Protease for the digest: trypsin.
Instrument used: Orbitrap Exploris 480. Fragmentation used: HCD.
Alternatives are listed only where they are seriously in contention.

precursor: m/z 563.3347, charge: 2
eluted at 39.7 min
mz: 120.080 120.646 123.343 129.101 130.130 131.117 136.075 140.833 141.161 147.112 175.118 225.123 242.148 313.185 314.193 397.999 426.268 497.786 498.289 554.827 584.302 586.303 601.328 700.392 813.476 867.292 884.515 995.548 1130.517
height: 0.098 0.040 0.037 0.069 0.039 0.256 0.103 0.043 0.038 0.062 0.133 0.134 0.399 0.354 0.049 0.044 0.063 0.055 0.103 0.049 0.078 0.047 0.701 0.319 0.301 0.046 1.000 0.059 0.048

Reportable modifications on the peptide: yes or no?
No.

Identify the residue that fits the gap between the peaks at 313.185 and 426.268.
The peaks are 113.083 apart, matching leucine or isoleucine (L/I) with residue mass 113.084.

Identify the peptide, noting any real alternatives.
IQALVPSIER
Est. probability: 99%

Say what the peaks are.
175.118 = y1, 225.123 = b2-17, 242.148 = b2, 313.185 = b3, 426.268 = b4, 497.786 = y9-18^2, 584.302 = y5-17, 601.328 = y5, 700.392 = y6, 813.476 = y7, 884.515 = y8, 995.548 = y9-17

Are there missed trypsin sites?
Count: 0.

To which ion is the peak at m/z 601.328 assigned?
What appears at m/z 601.328 is y5, namely the last 5 residues (PSIER), charge 1+.

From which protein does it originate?
Uncharacterized protein ZK688.5 (ZK688.5, P34675), residues 1128 to 1137; it is shared, with other genes numbering 1.

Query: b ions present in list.
b2, b3 and b4.